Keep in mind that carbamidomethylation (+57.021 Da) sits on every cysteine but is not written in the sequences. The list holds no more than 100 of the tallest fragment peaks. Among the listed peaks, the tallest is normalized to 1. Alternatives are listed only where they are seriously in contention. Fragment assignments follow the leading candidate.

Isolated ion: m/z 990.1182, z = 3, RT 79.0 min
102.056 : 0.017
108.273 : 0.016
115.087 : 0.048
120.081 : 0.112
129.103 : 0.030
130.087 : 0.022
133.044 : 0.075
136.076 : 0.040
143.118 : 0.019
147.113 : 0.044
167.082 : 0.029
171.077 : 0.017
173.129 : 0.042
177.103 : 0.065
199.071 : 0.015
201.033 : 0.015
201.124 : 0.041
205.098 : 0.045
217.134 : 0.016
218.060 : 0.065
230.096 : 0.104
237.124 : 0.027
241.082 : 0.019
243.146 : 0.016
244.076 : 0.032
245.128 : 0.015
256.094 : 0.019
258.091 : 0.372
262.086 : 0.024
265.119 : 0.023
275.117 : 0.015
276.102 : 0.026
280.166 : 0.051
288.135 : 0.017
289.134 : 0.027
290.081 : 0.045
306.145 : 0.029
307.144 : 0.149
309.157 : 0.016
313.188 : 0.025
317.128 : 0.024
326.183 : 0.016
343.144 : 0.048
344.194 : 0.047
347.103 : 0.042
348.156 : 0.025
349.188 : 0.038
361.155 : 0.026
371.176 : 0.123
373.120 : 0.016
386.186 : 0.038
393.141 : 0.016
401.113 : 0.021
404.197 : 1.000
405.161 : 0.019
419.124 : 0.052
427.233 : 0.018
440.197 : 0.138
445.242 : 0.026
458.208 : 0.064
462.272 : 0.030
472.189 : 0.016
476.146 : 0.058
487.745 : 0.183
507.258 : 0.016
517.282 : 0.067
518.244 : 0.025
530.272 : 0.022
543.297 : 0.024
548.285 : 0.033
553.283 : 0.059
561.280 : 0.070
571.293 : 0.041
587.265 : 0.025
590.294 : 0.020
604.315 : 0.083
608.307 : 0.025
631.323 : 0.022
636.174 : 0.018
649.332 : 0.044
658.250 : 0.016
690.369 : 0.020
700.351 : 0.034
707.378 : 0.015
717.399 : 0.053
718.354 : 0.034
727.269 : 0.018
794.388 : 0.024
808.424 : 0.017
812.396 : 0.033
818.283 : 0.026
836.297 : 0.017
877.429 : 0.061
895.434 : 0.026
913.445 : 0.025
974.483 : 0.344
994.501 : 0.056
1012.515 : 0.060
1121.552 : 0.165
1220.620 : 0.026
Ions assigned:
| m/z | ion |
|---|---|
| 147.113 | y1 +K |
| 307.144 | y2 +C |
| 404.197 | y3 +P |
| 517.282 | y4 +I |
| 604.315 | y5 +S |
| 717.399 | y6 +L |
| 877.429 | y7 +C |
| 974.483 | y8 +P |
| 487.745 | y8^2+ |
| 1121.552 | y9 +F |
| 561.280 | y9^2+ |
| 1220.620 | y10 +V |
| 205.098 | b2 +GF |
| 306.145 | b3 +T |
| 548.285 | b4 +K(+114.04) |
| 649.332 | b5 +T |
| 812.396 | b6 +Y |
| 913.445 | b7 +T |
| 1012.515 | b8 +V |
| 129.103 | y1-H2O |
| 130.087 | y1-NH3 |
| 289.134 | y2-H2O |
| 386.186 | y3-H2O |
| 288.135 | b3-H2O |
| 530.272 | b4-H2O |
| 631.323 | b5-H2O |
| 794.388 | b6-H2O |
| 895.434 | b7-H2O |
| 994.501 | b8-H2O |
| 177.103 | a2 |
| 173.129 | internal TV-CO |
| 201.124 | internal TV |
| 217.134 | internal FP-CO |
| 218.060 | internal GC |
| 230.096 | internal PC-CO |
| 237.124 | internal TY-CO |
| 244.076 | internal CT-H2O |
| 245.128 | internal FP |
| 258.091 | internal PC |
| 262.086 | internal CT |
| 265.119 | internal TY |
| 290.081 | internal CE |
| 317.128 | internal VGC |
| 326.183 | internal TK(+114.04)-H2O |
| 343.144 | internal CTV-H2O |
| 344.194 | internal TK(+114.04) |
| 347.103 | internal GCE |
| 361.155 | internal CTV |
| 371.176 | internal PCL |
| 401.113 | internal CEE-H2O |
| 405.161 | internal FPC |
| 419.124 | internal CEE |
| 427.233 | internal TK(+114.04)T-H2O |
| 445.242 | internal TK(+114.04)T |
| 458.208 | internal PCLS |
| 476.146 | internal GCEE |
| 507.258 | internal K(+114.04)TY |
| 518.244 | internal FPCL |
| 571.293 | internal PCLSI |
| 608.307 | internal TK(+114.04)TY |
| 102.056 | E immonium |
| 120.081 | F immonium |
| 133.044 | C(cam) immonium |
| 136.076 | Y immonium |
What it could be:
#1 GFTK(+114.04)TYTVGCEECTVFPCLSIPCK	almost certain
Modified residues: a diglycine remnant of ubiquitin on K4 | Chemical formula: C128H198N32O41S4 | Mass error: +1.8 ppm | Explained intensity: 83% | Bonds covered: 17 of 23 | Source protein: Metalloproteinase inhibitor 1 (TIMP1, P01033) | Species: Homo sapiens

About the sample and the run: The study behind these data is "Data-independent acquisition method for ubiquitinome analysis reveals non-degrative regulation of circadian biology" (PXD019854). This sample is of Homo sapiens origin. Sample details: strain: U2OS; material: cells; treatment: MG132 (proteasome inhibitor); dose: 10 µM; time: 4 h; medium: DMEM with 10% fetal bovine serum; extract: diGly (K-ε-GG) antibody enrichment; fraction: pool P1. The proteins had been digested by trypsin. Spectra from Q Exactive, fragmentation method HCD.